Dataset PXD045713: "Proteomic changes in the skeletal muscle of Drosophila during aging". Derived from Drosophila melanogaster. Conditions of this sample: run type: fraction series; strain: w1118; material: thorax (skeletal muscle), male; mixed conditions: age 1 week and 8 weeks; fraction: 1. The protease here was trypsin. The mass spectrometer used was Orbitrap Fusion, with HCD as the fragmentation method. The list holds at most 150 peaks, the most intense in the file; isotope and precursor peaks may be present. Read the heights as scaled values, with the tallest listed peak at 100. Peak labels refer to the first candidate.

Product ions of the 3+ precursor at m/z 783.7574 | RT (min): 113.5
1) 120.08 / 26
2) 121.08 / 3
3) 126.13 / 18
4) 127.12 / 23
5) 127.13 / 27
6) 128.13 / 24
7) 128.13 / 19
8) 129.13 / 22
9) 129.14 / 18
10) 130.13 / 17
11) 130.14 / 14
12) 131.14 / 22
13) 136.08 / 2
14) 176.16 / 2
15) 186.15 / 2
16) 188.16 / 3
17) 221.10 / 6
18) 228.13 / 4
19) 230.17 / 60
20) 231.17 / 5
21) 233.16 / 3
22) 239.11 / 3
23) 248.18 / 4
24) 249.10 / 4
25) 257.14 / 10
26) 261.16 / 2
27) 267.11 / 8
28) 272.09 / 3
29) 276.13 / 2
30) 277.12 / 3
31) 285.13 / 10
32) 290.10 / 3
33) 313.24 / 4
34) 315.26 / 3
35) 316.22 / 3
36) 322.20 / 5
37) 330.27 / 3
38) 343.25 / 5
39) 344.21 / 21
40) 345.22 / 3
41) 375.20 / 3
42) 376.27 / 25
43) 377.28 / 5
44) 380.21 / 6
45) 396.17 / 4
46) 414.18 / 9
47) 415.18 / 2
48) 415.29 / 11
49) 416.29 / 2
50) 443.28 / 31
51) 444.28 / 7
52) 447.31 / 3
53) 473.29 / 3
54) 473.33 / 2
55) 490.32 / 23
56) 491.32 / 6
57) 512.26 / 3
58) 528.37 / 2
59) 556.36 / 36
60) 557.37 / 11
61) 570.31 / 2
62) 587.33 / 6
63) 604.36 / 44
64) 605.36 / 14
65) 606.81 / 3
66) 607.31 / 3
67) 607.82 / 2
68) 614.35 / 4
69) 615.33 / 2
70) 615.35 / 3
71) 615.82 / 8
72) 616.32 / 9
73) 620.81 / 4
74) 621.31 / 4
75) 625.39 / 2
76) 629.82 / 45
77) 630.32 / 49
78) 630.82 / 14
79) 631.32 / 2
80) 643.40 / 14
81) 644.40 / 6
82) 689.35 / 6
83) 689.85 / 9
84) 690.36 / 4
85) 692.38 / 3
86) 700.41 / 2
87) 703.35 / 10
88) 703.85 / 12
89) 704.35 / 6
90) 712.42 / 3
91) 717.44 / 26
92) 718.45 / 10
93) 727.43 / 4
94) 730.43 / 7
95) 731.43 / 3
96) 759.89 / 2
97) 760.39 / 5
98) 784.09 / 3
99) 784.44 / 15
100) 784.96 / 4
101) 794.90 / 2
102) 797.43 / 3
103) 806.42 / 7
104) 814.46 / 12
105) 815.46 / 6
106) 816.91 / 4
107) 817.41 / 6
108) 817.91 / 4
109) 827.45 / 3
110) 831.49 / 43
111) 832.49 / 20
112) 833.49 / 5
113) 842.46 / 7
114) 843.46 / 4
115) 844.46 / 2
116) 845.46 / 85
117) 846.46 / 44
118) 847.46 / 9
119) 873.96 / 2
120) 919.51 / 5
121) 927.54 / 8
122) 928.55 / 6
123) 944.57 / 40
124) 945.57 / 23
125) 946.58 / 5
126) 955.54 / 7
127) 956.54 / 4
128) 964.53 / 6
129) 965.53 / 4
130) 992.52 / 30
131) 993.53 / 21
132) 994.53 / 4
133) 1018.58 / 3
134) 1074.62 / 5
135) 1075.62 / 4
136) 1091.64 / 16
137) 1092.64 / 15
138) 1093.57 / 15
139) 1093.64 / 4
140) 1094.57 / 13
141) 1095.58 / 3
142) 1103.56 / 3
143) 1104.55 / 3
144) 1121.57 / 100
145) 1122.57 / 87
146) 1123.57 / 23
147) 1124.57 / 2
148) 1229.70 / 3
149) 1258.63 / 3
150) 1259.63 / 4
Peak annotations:
376.27,y1
490.32,y2
604.36,y3
717.44,y4
831.49,y5
944.57,y6
1091.64,y7
344.21,b1
443.28,b2
556.36,b3
643.40,b4
730.43,b5
845.46,b6
992.52,b7
1121.57,b8
1258.63,b9
629.82,b9 2+
703.35,b10 2+
759.89,b11 2+
816.91,b12 2+
473.29,y2-NH3
587.33,y3-NH3
700.41,y4-NH3
814.46,y5-NH3
927.54,y6-NH3
1074.62,y7-NH3
625.39,b4-H2O
712.42,b5-H2O
827.45,b6-H2O
1103.56,b8-H2O
620.81,b9-H2O 2+
316.22,a1
415.29,a2
528.37,a3
964.53,a7
1093.57,a8
228.13,internal LN
233.16,internal FL-CO
239.11,internal EH-CO
249.10,internal EH-H2O
257.14,internal HF-CO
261.16,internal FL
267.11,internal EH
272.09,internal SSD-H2O
277.12,internal FE
285.13,internal HF
290.10,internal SSD
375.20,internal FLN
396.17,internal FEH-H2O
414.18,internal FEH
512.26,internal HFLN
120.08,F immonium
230.17,whole tag
126.13,tag reporter
127.12,tag reporter
127.13,tag reporter
128.13,tag reporter
128.13,tag reporter
129.13,tag reporter
129.14,tag reporter
130.13,tag reporter
130.14,tag reporter
131.14,tag reporter
121.08,F immonium isotope
231.17,whole tag isotope
345.22,b1 isotope
377.28,y1 isotope
415.18,internal FEH isotope
416.29,a2 isotope
444.28,b2 isotope
491.32,y2 isotope
557.37,b3 isotope
605.36,y3 isotope
621.31,b9-H2O 2+ isotope
630.32,b9 2+ isotope
630.82,b9 2+ 2nd isotope
631.32,b9 2+ 3rd isotope
644.40,b4 isotope
703.85,b10 2+ isotope
704.35,b10 2+ 2nd isotope
718.45,y4 isotope
731.43,b5 isotope
815.46,y5-NH3 isotope
817.41,b12 2+ isotope
817.91,b12 2+ 2nd isotope
832.49,y5 isotope
833.49,y5 2nd isotope
846.46,b6 isotope
847.46,b6 2nd isotope
928.55,y6-NH3 isotope
945.57,y6 isotope
946.58,y6 2nd isotope
965.53,a7 isotope
993.53,b7 isotope
994.53,b7 2nd isotope
1075.62,y7-NH3 isotope
1092.64,y7 isotope
1093.64,y7 2nd isotope
1094.57,a8 isotope
1095.58,a8 2nd isotope
1122.57,b8 isotope
1123.57,b8 2nd isotope
1124.57,b8 3rd isotope
1259.63,b9 isotope
ID: (tmt)-NVISSDFEHFLNLNNK(tmt) (prob. 99%)
Chemical formula: C100[13C]8H167N25[15N]2O31
Explained intensity: 89%
Bond coverage: 15 of 15
Neutral mass: 2348.250 Da